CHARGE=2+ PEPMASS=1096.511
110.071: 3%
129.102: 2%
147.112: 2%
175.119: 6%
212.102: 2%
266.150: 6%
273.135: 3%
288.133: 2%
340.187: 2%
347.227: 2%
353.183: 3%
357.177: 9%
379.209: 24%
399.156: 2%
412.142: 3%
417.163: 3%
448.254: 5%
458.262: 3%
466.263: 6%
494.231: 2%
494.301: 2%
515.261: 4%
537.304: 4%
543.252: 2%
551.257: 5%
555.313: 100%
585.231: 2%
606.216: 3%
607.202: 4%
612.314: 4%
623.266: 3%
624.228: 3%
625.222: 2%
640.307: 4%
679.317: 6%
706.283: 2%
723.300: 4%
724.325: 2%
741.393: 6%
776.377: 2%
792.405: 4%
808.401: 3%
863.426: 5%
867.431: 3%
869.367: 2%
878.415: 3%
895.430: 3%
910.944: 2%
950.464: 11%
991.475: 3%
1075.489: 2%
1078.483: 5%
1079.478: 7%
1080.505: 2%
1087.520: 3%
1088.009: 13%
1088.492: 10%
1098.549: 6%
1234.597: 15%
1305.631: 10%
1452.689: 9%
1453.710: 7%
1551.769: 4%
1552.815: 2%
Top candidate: QENGPDVFAHFSAIQGDGFR (99%)
Monoisotopic mass: 2191.0083 Da | Backbone bonds with an ion: 13 of 19 | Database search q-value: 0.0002 | Organism: Vibrio cholerae | Order not shown by the fragments: Q1-N3, G4-D6, H10-F11, G18-F19
Explained peaks: 175.119 -> y1+; 379.209 -> y3+; 494.231 -> y4+; 551.257 -> y5+; 679.317 -> y6+; 792.405 -> y7+; 863.426 -> y8+; 950.464 -> y9+; 1234.597 -> y11+; 1305.631 -> y12+; 1452.689 -> y13+; 1551.769 -> y14+; 776.377 -> y14++; 910.944 -> y17++; 1080.505 -> y10-NH3+; 412.142 -> b4-NH3+; 624.228 -> b6-NH3+; 723.300 -> b7-NH3+; 869.367 -> b8-H2O+; 1087.520 -> precursor-H2O++; 1088.009 -> precursor-NH3++; 110.071 -> imm H

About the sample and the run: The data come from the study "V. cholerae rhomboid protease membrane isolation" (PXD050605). Organism(s): Vibrio cholerae O1 biovar El Tor str. N16961. Recorded for this sample: strain: N16961; material: membrane fraction; fraction: gel band 10. Cleavage enzyme: trypsin. Note that the instrument was Orbitrap Fusion Lumos.